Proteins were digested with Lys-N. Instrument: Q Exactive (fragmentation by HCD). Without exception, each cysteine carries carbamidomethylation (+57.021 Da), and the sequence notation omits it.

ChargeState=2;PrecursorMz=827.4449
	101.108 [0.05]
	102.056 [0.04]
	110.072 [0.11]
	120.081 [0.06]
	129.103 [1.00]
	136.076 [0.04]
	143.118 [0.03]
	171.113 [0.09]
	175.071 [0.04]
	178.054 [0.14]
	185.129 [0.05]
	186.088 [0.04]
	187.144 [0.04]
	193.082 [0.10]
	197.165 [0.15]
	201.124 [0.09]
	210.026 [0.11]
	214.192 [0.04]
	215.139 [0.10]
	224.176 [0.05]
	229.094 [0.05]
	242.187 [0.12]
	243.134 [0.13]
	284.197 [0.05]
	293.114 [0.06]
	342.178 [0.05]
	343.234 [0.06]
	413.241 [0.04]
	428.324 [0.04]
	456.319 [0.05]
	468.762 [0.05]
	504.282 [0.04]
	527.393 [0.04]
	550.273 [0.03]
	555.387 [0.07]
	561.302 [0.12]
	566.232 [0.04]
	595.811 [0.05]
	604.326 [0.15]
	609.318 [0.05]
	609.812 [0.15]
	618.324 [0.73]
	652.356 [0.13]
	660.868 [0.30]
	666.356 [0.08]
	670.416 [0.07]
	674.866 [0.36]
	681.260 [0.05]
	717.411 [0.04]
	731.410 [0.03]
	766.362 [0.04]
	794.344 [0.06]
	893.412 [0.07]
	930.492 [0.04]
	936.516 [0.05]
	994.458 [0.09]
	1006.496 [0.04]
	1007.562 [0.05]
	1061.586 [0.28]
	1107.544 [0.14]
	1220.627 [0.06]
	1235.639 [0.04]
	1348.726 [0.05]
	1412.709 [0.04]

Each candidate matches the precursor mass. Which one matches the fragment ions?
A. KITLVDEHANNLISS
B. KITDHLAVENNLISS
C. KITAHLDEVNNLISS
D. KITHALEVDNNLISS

A, which is KITLVDEHANNLISS.

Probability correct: 99%
Peak labels: 101.108 a1; 102.056 imm E; 110.072 imm H; 175.071 y2-H2O; 193.082 y2; 214.192 a2; 224.176 b2-H2O; 242.187 b2; 342.178 internal NNL; 343.234 b3; 428.324 a4; 456.319 b4; 468.762 b8 2+; 504.282 b9 2+; 527.393 a5; 555.387 b5; 561.302 b10 2+; 609.318 b11-H2O 2+; 609.812 b11-NH3 2+; 618.324 b11 2+; 666.356 b12-NH3 2+; 670.416 b6; 674.866 b12 2+; 731.410 b13 2+; 936.516 b8; 1007.562 b9; 1235.639 b11; 1348.726 b12; 1412.709 y13